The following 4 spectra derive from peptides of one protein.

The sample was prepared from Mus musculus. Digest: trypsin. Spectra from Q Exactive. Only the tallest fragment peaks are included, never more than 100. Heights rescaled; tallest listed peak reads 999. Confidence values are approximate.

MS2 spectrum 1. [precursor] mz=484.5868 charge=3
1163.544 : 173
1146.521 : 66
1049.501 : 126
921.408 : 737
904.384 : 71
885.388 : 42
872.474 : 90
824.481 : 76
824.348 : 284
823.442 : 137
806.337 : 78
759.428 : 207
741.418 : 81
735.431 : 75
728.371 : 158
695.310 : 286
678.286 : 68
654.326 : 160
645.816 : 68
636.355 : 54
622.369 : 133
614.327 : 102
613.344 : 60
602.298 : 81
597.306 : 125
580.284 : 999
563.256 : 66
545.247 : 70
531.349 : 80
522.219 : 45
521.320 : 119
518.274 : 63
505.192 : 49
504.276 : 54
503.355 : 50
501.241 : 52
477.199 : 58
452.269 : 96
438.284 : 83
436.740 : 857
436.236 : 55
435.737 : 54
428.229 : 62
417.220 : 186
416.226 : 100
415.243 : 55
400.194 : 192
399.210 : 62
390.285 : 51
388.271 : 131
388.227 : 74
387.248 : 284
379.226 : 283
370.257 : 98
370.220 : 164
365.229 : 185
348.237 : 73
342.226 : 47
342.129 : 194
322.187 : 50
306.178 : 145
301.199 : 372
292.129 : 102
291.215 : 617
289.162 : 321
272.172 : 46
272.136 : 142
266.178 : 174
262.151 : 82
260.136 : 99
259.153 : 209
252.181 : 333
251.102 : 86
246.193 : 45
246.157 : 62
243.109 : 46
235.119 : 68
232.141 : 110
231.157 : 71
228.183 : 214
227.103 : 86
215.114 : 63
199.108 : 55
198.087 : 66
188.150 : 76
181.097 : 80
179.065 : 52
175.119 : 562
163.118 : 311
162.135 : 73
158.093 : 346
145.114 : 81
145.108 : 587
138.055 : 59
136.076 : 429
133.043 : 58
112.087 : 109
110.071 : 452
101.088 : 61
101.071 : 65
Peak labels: {"imm(Q)": 101.071, "imm(R-NH3)": 112.087, "imm(Y)": 136.076, "cleaved tag": 145.108, "y1-NH3": 158.093, "y1": 175.119, "int PE-CO": 199.108, "y2-NH3": 215.114, "int PE": 227.103, "a1": 231.157, "y2": 232.141, "int QGG": 243.109, "b1": 259.153, "b2 2+": 266.178, "y3-NH3": 272.136, "y3": 289.162, "int YQ": 292.129, "int PED": 342.129, "b4-H2O 2+": 370.220, "int K(itraq4)P": 370.257, "b4 2+": 379.226, "y4-H2O": 399.210, "y4-NH3": 400.194, "y4": 417.220, "b5-NH3 2+": 428.229, "b5 2+": 436.740, "a2": 503.355, "int PEDY": 505.192, "b6 2+": 518.274, "b2": 531.349, "y5-NH3": 563.256, "y5": 580.284, "y9 2+": 597.306, "b8-NH3 2+": 602.298, "int K(itraq4)PED": 614.327, "y6-NH3": 678.286, "y6": 695.310, "y7-H2O": 806.337, "y7": 824.348, "b5": 872.474, "y8-NH3": 904.384, "y8": 921.408}
Best candidate: (itraq4)-NK(itraq4)PEDYQGGR
Confidence: 0.99

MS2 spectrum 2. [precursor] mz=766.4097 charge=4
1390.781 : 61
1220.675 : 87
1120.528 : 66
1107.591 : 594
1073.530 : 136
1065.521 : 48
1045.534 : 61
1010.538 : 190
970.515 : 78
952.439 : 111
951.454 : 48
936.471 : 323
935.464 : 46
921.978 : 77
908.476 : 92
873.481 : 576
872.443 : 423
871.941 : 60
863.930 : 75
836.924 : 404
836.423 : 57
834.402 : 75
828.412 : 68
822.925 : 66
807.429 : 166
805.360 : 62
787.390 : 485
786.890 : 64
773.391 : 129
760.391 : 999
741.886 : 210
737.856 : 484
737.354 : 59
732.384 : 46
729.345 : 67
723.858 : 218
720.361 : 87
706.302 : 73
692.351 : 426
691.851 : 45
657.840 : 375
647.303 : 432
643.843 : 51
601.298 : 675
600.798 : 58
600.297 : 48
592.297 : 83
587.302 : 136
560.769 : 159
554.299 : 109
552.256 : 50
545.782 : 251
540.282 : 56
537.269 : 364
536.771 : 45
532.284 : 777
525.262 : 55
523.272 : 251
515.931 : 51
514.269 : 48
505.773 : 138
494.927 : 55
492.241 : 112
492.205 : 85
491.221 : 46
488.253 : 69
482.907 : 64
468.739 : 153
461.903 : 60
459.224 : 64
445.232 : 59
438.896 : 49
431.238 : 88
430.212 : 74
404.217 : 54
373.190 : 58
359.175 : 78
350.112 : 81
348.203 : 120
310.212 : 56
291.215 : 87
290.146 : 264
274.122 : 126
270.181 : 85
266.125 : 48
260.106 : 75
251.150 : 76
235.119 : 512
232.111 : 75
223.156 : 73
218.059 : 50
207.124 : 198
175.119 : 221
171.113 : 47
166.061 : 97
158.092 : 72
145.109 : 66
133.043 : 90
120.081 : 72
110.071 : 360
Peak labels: {"imm(H)": 110.071, "imm(C(cam))": 133.043, "cleaved tag": 145.109, "y1-NH3": 158.092, "int VA": 171.113, "y1": 175.119, "int PH-CO": 207.124, "int HI-CO": 223.156, "int C(cam)V-CO": 232.111, "int PH": 235.119, "int HI": 251.150, "int C(cam)V": 260.106, "int HQ": 266.125, "int VVA": 270.181, "int LC(cam)": 274.122, "int VLP": 310.212, "int LPH": 348.203, "int C(cam)VV": 359.175, "int LC(cam)V": 373.190, "b4 2+": 404.217, "int C(cam)VVA": 430.212, "y5": 431.238, "b8 3+": 438.896, "b5 2+": 468.739, "b9 3+": 492.241, "y10 2+": 505.773, "y6-H2O": 514.269, "b10 3+": 525.262, "y6": 532.284, "b6 2+": 537.269, "y11-NH3 2+": 545.782, "y11 2+": 554.299, "b7-H2O 2+": 592.297, "b7 2+": 601.298, "b8 2+": 657.840, "b9-NH3 2+": 729.345, "b9 2+": 737.856, "y8": 760.391, "b10 2+": 787.390, "b4": 807.429, "b11-NH3 2+": 828.412, "b11 2+": 836.924, "b12-NH3 2+": 863.930, "b12 2+": 872.443, "y9": 873.481, "a5": 908.476, "b13 2+": 921.978, "b5": 936.471, "y10": 1010.538, "a6": 1045.534, "b6": 1073.530, "y11": 1107.591, "y12": 1220.675, "y14": 1390.781}
Best candidate: (itraq4)-K(itraq4)TC(cam)EEHQLC(cam)VVAVLPHILDTGAAGR
Confidence: 0.99

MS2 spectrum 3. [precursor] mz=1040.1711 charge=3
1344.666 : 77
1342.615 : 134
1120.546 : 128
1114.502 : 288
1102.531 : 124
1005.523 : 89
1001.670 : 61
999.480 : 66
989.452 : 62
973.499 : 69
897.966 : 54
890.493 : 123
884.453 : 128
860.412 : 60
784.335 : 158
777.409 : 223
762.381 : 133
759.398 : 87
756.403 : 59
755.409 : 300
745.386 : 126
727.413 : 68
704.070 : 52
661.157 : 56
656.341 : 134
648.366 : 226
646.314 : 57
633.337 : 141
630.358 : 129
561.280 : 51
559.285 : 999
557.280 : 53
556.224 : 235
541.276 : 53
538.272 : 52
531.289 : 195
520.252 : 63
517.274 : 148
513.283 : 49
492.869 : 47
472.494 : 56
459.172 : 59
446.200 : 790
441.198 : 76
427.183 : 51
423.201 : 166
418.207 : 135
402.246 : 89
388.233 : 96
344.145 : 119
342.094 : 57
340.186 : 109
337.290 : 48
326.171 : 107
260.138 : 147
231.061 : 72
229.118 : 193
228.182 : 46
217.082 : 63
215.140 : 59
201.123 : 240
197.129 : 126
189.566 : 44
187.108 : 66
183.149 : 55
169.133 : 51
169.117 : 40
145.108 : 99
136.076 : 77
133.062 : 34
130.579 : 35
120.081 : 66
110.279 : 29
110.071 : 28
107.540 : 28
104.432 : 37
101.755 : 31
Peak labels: {"cleaved tag": 145.108, "int PV-CO": 169.133, "int PV": 197.129, "int LS": 201.123, "int VE": 229.118, "int DD": 231.061, "b1": 260.138, "int PVE": 326.171, "int ELP": 340.186, "int VED": 344.145, "int K(itraq4)D": 388.233, "int EK(itraq4)": 402.246, "a3": 418.207, "int PVED": 441.198, "b3": 446.200, "int VEDD": 459.172, "int EK(itraq4)D": 517.274, "a4": 531.289, "b4-H2O": 541.276, "int PVEDD": 556.224, "b4": 559.285, "y4-H2O": 630.358, "int EK(itraq4)DE": 646.314, "y4": 648.366, "b5": 656.341, "a6": 727.413, "b6": 755.409, "y5-H2O": 759.398, "y5": 777.409, "b7": 884.453, "y6": 890.493, "b8": 999.480, "y7": 1005.523, "y8-H2O": 1102.531, "b9": 1114.502, "y8": 1120.546, "b11": 1342.615, "y10-H2O": 1344.666}
Best candidate: (itraq4)-DGELPVEDDIDLSDVELDDLEK(itraq4)DEL
Confidence: 0.99

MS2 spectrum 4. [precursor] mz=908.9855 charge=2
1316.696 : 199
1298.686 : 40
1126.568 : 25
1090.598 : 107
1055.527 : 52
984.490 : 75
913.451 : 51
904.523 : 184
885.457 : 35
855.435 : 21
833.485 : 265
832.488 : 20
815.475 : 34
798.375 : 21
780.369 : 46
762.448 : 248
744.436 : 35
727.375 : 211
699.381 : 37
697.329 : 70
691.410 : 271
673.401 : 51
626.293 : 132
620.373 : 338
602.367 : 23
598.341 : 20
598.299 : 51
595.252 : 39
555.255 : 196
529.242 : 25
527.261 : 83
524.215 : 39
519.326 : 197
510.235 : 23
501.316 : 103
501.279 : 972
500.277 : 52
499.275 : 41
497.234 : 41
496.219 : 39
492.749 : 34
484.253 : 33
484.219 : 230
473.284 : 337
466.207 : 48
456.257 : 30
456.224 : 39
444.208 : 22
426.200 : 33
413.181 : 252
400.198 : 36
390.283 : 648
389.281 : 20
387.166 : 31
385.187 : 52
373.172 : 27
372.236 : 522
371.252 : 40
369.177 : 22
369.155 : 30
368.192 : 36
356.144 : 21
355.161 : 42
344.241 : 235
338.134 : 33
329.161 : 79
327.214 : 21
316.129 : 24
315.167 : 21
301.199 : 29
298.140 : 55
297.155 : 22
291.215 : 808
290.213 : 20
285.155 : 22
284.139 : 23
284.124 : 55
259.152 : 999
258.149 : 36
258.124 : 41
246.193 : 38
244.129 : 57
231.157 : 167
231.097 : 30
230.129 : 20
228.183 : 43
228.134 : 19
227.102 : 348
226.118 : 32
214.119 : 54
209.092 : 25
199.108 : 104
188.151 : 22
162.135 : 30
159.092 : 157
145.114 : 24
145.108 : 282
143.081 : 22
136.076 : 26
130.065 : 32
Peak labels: {"int AA": 143.081, "cleaved tag": 145.108, "imm(W)": 159.092, "int EP-CO": 199.108, "int EP-H2O": 209.092, "int AAA": 214.119, "int AAT-H2O": 226.118, "int EP": 227.102, "int WA-CO": 230.129, "int TE": 231.097, "a1": 231.157, "int AAT": 244.129, "int WA": 258.124, "b1": 259.152, "int AAAA": 285.155, "y1": 291.215, "int AAAT": 315.167, "int EW": 316.129, "int WAA": 329.161, "int EPE-H2O": 338.134, "a2": 344.241, "int EPE": 356.144, "int EWA-H2O": 369.155, "b2": 372.236, "int AATE": 373.172, "int EWA": 387.166, "y2": 390.283, "int WAAA": 400.198, "int PEW": 413.181, "a3": 473.284, "int PEWA": 484.219, "b3-NH3": 484.253, "b3": 501.279, "y3-H2O": 501.316, "y3": 519.326, "int PEWAA": 555.255, "y4-H2O": 602.367, "y4": 620.373, "int PEWAAA": 626.293, "y5-H2O": 673.401, "y5": 691.410, "a5": 699.381, "b5": 727.375, "y6-H2O": 744.436, "y6": 762.448, "y7-H2O": 815.475, "y7": 833.485, "a6": 885.457, "y8": 904.523, "b6": 913.451, "b7": 984.490, "b8": 1055.527, "y9": 1090.598, "b9": 1126.568, "y11-H2O": 1298.686, "y11": 1316.696}
Best candidate: (itraq4)-NLEPEWAAAATEVK(itraq4)
Confidence: 0.99

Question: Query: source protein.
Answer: Protein disulfide-isomerase A6 (Pdia6, Q922R8).

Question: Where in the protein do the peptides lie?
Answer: NKPEDYQGGR (109-118), NLEPEWAAAATEVK (195-208), KTCEEHQLCVVAVLPHILDTGAAGR (289-313), DGELPVEDDIDLSDVELDDLEKDEL (416-440).

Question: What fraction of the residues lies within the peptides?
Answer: Coverage by residue: 74 of 440 (17%).